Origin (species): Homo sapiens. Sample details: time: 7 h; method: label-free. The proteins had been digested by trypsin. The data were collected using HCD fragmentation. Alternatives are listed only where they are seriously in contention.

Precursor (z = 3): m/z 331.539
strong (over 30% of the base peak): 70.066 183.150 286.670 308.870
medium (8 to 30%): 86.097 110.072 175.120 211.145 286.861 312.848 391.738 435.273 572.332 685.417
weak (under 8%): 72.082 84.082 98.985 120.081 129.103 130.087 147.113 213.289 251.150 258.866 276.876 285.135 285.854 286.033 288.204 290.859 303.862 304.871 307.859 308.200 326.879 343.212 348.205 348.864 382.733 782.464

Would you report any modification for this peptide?
No, none.

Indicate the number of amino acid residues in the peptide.
8 residues long.

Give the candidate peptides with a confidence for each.
PLPLHFLR (strong)

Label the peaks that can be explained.
70.066 imm P | 86.097 imm L/I | 110.072 imm H | 120.081 imm F | 175.120 y1 | 183.150 a2 | 211.145 b2 | 251.150 LH internal | 285.135 HF internal | 286.670 y4²⁺ | 288.204 y2 | 308.200 b3 | 343.212 y5²⁺ | 348.205 PLH internal | 391.738 y6²⁺ | 435.273 y3 | 572.332 y4 | 685.417 y5 | 782.464 y6